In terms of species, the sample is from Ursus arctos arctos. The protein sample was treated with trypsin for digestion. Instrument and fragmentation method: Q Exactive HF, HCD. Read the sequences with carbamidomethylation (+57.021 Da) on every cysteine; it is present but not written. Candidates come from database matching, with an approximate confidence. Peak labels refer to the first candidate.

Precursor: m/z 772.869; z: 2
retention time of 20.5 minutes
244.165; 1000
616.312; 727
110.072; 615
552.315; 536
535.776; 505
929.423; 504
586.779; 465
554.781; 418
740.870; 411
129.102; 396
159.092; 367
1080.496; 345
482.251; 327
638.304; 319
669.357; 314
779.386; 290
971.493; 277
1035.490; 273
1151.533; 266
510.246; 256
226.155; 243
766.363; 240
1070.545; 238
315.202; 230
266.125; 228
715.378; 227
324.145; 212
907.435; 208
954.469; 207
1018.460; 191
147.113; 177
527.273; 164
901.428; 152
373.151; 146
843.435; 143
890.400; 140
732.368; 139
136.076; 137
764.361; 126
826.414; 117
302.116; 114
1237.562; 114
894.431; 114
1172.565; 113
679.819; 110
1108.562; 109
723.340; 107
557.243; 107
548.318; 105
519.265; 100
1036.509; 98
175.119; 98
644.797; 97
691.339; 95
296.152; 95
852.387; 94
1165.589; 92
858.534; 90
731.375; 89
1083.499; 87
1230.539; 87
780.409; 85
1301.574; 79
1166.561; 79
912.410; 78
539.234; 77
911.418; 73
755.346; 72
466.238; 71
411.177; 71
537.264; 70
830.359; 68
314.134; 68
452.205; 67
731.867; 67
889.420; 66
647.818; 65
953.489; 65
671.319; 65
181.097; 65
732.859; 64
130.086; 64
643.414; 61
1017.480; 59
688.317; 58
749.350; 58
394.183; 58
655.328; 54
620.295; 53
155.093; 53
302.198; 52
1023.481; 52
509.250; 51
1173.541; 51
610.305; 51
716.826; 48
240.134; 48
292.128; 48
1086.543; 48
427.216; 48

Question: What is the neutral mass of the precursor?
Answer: Subtract 1.00728 from the m/z and multiply the result by 2: 1543.723 Da.

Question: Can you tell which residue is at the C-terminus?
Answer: It is lysine (K).

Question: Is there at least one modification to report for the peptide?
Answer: Yes - oxidation on M10.

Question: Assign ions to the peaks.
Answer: 147.113 (y1 +K) | 244.165 (y2 +P) | 315.202 (y3 +A) | 519.265 (y5 +GM(+15.99)) | 616.312 (y6 +P) | 907.435 (y8 +QY) | 1035.490 (y9 +Q) | 586.779 (y10++ +H) | 679.819 (y11++ +W) | 723.340 (y12++ +S) | 510.246 (b4) | 638.304 (b5 +Q) | 766.363 (b6 +Q) | 929.423 (b7 +Y) | 1083.499 (b9 +PG) | 1230.539 (b10 +M(+15.99)) | 1301.574 (b11 +A) | 129.102 (y1-H2O) | 130.086 (y1-NH3) | 226.155 (y2-H2O) | 552.315 (y6-CH4SO) | 715.378 (y7-CH4SO) | 843.435 (y8-CH4SO) | 890.400 (y8-NH3) | 971.493 (y9-CH4SO) | 1018.460 (y9-NH3) | 554.781 (y10-CH4SO++) | 647.818 (y11-CH4SO++) | 691.339 (y12-CH4SO++) | 620.295 (b5-H2O) | 911.418 (b7-H2O) | 482.251 (a4) | 610.305 (a5) | 901.428 (a7) | 740.870 (prec-CH4SO++) | 764.361 (prec-NH3++) | 266.125 (int HQ) | 292.128 (int QY) | 296.152 (int WH-CO) | 302.116 (int PGM(+15.99)) | 324.145 (int WH) | 373.151 (int PGM(+15.99)A) | 394.183 (int HQQ) | 411.177 (int SWH) | 452.205 (int WHQ) | 539.234 (int SWHQ) | 557.243 (int HQQY) | 110.072 (immonium H) | 136.076 (immonium Y) | 159.092 (immonium W)

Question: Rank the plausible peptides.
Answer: VSWHQQYPGM(+15.99)APK
Confidence in the match: 99%
Other candidates: none found
Looks chimeric with: IGSHAGEYGGEALER [z=2] - 175.119 (y1) | 466.238 (b5) | 894.431 (y8) | 1023.481 (y9) | 1080.496 (y10) | 1151.533 (y11)